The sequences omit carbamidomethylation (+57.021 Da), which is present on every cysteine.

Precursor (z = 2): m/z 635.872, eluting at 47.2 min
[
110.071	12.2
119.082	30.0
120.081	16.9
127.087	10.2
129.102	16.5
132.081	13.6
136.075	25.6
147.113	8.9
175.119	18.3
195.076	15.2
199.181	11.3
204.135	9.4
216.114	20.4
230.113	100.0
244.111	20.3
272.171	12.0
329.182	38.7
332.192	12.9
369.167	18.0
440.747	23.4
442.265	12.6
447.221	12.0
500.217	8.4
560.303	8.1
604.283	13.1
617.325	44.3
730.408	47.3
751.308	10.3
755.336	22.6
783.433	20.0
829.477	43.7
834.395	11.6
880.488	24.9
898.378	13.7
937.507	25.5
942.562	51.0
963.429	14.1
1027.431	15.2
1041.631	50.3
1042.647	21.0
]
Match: TQVLVLGLDGAGK, probability 99%
PTMs: none; Calculated monoisotopic mass: 1269.7293 Da; Share of listed intensity explained: 50%; Backbone bonds with an ion: 10 of 12; Observed mass: 1269.729 Da; Order not fixed by the main ion series: T1-Q2, G10-A11
Matched peaks: y1-H2O = 129.102, y1 = 147.113, y2 = 204.135, b2 = 230.113, b3 = 329.182, y4 = 332.192, b4 = 442.265, y5 = 447.221, y6 = 560.303, y7 = 617.325, y8 = 730.408, y9 = 829.477, y10 = 942.562, y11 = 1041.631

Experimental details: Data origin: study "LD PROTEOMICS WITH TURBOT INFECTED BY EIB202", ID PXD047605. This one is from Scophthalmus maximus. Sample conditions: material: liver lipid droplets; time: 48 hours post-injection; treatment: PBS injection (control). The proteins underwent trypsin digestion. Instrument: Q Exactive HF (fragmentation by HCD).